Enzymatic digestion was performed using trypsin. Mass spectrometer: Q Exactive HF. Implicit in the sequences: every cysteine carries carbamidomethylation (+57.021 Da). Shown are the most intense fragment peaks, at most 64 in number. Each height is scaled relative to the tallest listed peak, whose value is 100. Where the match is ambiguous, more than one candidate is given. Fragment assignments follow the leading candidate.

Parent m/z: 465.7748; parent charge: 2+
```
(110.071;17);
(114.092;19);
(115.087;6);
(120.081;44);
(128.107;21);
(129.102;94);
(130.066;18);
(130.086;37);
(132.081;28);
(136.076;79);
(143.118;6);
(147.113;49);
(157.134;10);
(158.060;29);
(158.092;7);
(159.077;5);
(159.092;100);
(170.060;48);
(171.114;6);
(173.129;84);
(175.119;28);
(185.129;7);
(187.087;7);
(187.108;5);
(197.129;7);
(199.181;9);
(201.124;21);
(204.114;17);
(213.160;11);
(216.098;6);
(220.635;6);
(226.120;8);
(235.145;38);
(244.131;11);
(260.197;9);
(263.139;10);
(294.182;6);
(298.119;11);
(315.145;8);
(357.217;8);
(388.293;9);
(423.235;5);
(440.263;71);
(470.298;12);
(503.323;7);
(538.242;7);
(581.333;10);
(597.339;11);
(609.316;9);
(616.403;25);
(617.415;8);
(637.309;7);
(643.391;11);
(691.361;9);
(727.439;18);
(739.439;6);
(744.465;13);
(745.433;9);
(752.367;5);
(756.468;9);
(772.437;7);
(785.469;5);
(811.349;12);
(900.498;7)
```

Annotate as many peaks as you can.
147.113 y1; 260.197 y2; 388.293 y3; 503.323 y4; 616.403 y5; 744.465 y6; 315.145 b2; 129.102 y1-H2O; 130.086 y1-NH3; 727.439 y6-NH3; 298.119 b2-NH3; 357.217 internal-LDK; 470.298 internal-LDKI; 159.092 Imm-W

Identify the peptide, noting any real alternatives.
- WQLDKIK 99%

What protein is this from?
Desmoplakin (DSP, P15924), residues 233 to 239.